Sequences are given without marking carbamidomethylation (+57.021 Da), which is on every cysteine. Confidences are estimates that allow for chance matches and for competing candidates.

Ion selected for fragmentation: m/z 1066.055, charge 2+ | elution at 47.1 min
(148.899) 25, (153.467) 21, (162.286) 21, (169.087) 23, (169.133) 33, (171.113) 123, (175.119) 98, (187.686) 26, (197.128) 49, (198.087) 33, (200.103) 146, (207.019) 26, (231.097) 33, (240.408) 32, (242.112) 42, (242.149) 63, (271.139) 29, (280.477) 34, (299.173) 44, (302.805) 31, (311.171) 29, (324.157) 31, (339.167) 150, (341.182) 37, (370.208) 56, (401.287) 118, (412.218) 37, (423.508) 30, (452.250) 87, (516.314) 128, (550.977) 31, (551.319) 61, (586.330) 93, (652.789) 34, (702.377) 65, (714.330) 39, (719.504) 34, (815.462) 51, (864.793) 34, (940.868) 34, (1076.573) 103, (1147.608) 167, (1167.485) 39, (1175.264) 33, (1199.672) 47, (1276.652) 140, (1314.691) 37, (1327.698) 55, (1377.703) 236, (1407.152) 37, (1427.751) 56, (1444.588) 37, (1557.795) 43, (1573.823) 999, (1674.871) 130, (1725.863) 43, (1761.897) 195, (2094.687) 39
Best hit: AVAQSTPVTEAFNLADDILR
Confidence: almost certain, 99%
Chemical formula: C93H151N25O32; Calculated monoisotopic mass: 2130.0957 Da; Explained intensity: 65%; Backbone bonds with an ion: 14 of 19; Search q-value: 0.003; Measured neutral mass: 2130.095 Da; Peptide ends: one end was not made by the enzyme
Explained peaks:
mz,ion
169.133,int. PV-28
171.113,b2
175.119,y1
197.128,int. PV
200.103,int. AQ
231.097,int. TE
242.149,b3
299.173,int. VAQ
370.208,b4
401.287,y3
516.314,y4
702.377,y6
815.462,y7
1076.573,y9
1147.608,y10
1276.652,y11
1377.703,y12
1573.823,y14
1674.871,y15
1761.897,y16

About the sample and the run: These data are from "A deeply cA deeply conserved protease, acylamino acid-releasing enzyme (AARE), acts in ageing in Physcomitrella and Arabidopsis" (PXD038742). Experimental condition: organism: Physcomitrella patens. The enzyme used for digestion was trypsin. Recorded on Q Exactive.